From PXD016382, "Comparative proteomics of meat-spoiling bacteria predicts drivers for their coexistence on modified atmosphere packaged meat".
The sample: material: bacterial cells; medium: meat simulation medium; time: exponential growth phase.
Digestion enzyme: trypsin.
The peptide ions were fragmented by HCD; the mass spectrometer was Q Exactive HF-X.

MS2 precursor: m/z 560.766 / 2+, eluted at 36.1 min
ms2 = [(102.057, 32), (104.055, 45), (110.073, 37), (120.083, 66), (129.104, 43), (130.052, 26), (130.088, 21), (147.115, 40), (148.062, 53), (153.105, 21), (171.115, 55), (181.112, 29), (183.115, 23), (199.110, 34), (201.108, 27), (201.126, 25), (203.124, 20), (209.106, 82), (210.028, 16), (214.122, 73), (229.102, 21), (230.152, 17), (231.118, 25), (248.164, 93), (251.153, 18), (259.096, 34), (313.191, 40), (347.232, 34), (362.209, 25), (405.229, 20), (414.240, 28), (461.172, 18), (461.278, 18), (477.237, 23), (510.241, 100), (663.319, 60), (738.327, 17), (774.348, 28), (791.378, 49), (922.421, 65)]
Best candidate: TPMQWDNTK (prob. 99%)
Mods: none
Explained intensity: 50%
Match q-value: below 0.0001
Residues the ladder does not order: none
Marked peaks:
104.055  Imm-M
129.104  y1-H2O
130.088  y1-NH3
147.115  y1
171.115  a2
199.110  b2
201.108  int(PM-CO)
229.102  int(PM)
230.152  y2-H2O
248.164  y2
362.209  y3
477.237  y4
510.241  y8 2+
663.319  y5
774.348  y6-NH3
791.378  y6
922.421  y7